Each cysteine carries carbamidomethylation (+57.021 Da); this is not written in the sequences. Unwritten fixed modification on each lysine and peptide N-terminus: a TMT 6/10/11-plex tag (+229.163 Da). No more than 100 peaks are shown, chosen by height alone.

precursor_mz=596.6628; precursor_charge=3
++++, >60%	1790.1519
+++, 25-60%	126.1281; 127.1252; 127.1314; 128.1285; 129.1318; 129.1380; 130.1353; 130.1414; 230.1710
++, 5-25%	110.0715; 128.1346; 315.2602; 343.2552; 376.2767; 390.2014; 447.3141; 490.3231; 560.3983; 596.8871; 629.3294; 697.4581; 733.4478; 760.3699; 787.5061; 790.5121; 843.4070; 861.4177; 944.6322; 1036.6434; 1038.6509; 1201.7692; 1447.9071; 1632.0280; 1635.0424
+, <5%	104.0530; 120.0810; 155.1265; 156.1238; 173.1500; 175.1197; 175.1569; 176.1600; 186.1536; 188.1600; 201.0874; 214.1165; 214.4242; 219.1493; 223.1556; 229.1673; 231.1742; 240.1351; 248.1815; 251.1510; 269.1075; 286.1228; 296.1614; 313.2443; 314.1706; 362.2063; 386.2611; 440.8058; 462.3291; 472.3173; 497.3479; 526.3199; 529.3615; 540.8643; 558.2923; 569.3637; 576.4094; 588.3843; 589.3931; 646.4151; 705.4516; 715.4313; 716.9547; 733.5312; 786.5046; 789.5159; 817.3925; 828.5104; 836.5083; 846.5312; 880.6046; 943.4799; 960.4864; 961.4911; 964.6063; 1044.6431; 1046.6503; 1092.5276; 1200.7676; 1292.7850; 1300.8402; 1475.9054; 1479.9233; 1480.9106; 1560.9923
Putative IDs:
1) CPAAMTVMHLAK (99%)
PTMs: only the fixed ones
Intensity explained: 60%
Cleavages seen: 10 of 11
Fragment assignments: imm M = 104.0530, imm H = 110.0715, reporter = 126.1281, reporter = 127.1252, reporter = 127.1314, reporter = 128.1285, reporter = 128.1346, reporter = 129.1318, reporter = 129.1380, reporter = 130.1353, reporter = 130.1414, intact tag = 230.1710, intact tag iso1 = 231.1742, internal PAA = 240.1351, a1 = 362.2063, y1 = 376.2767, b1 = 390.2014, y2 = 447.3141, b3 = 558.2923, y3 = 560.3983, b4 = 629.3294, y4 = 697.4581, b5 = 760.3699, b6-H2O = 843.4070, b6 = 861.4177, b7 = 960.4864

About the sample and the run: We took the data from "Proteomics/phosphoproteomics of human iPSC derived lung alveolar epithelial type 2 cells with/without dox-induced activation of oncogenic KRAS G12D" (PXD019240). organism=Homo sapiens. The sample: strain: iPSC line with NKX2-1 GFP and SFTPC tdTomato reporters; material: iPSC-derived alveolar epithelial type 2 cells; genotype: doxycycline-inducible KRAS G12D in AAVS1; extract: whole proteome; tmt mix: doxycycline vs vehicle. Enzymatic digestion was performed using trypsin. Instrument used: Q Exactive HF-X. Note that fragments of known charge are reported as if singly charged.